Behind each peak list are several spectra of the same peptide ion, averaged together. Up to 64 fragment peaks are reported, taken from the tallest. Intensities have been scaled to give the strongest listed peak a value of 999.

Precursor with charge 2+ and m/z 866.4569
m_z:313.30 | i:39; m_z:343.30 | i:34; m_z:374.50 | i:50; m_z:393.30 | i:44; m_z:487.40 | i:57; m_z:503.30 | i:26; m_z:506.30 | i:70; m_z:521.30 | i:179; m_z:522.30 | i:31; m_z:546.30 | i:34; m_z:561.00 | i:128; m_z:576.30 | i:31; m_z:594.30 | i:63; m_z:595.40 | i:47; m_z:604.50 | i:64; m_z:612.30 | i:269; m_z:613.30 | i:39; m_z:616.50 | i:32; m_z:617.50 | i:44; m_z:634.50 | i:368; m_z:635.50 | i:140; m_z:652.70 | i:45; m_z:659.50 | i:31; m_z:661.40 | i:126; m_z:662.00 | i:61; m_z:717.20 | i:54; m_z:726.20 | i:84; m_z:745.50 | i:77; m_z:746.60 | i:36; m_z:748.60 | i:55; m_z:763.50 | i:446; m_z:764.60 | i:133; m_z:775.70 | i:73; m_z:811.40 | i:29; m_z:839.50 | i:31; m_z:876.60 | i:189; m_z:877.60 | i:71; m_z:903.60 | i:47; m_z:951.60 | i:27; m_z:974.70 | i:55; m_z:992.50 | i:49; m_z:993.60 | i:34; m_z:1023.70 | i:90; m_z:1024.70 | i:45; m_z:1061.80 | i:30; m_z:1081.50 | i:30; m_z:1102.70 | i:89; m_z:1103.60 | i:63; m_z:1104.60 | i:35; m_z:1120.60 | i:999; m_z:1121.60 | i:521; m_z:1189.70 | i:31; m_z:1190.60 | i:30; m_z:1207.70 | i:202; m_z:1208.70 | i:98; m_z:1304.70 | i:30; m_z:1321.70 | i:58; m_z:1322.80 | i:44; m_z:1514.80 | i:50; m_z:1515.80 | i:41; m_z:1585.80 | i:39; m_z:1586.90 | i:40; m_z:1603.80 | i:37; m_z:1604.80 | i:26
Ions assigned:
y4 521.30
y5 +I 634.50
y6 +E 763.50
y7 +L 876.60
y8 +F 1023.70
y9 +P 1120.60
y9++ 561.00
y10 +S 1207.70
y10++ 604.50
y11 +N 1321.70
y11++ 661.40
y12++ +E 726.20
y13++ +V 775.70
b6 612.30
b13 1514.80
b14 +A 1585.80
y5-H2O 616.50
y5-NH3 617.50
y6-H2O 745.50
y9-H2O 1102.70
y10-H2O 1189.70
y11-NH3 1304.70
y14-NH3 1603.80
b4-H2O 393.30
b6-H2O 594.30
b8-NH3 839.50
b9-H2O 951.60
b10-NH3 1081.50
y4 isotope 522.30
b6 isotope 613.30
y5 isotope 635.50
y6 isotope 764.60
y7 isotope 877.60
y8 isotope 1024.70
y9 isotope 1121.60
y10 isotope 1208.70
y11 isotope 1322.80
b13 isotope 1515.80
b14 isotope 1586.90
y14-NH3 isotope 1604.80
Rank 1: Q(pyro)AVENSPFLEIFRAK
Probability correct: 99%
Modified residues: cyclisation to pyroglutamate on Q1; Matched intensity: 83%; Cleavages seen: 12 of 14; From protein: Heat shock protein 90 homolog (swo1, P41887); Organism: Schizosaccharomyces pombe; Order not fixed by the main ion series: Q1-A2, F12-R13

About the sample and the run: Organism of origin: Schizosaccharomyces pombe. Fragmentation | CID. Expect fragment mass errors of up to 0.5 m/z.